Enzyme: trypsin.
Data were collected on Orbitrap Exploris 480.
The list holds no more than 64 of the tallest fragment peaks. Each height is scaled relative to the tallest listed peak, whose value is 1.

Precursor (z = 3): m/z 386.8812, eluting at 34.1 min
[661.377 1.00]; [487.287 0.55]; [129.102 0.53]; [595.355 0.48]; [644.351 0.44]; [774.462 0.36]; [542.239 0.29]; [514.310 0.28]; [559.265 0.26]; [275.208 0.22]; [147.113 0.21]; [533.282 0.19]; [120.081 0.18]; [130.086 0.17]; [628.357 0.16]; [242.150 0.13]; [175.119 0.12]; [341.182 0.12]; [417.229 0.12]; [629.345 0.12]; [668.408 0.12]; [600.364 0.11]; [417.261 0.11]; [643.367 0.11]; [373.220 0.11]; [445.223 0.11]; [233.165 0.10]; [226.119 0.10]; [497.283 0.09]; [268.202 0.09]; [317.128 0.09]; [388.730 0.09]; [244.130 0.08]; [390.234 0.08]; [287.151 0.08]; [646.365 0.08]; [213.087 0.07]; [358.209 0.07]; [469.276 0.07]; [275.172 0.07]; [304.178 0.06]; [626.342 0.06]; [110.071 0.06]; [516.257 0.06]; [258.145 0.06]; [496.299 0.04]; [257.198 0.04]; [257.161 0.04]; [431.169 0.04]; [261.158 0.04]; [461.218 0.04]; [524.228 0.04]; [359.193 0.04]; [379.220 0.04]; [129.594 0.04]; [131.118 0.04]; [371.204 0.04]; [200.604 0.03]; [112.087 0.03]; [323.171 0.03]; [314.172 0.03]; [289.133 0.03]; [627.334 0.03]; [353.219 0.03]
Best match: KC(cam)GVNLPDKK
Reliability: 99%
PTMs: carbamidomethylation on C2
Molecular formula: C49H87N15O15S
Matched intensity: 34%
Backbone bonds with an ion: 7 of 9
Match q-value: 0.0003
Precursor neutral mass: 1157.622 Da
Annotated peaks:
147.11,y1+
275.21,y2+
390.23,y3+
487.29,y4+
289.13,b2+
445.22,b4+
559.27,b5+
129.10,y1-H2O+
130.09,y1-NH3+
257.20,y2-H2O+
129.59,y2-NH3++
469.28,y4-H2O+
542.24,b5-NH3+
417.23,a4+
317.13,internal C(cam)GV
341.18,internal PDK
431.17,internal C(cam)GVN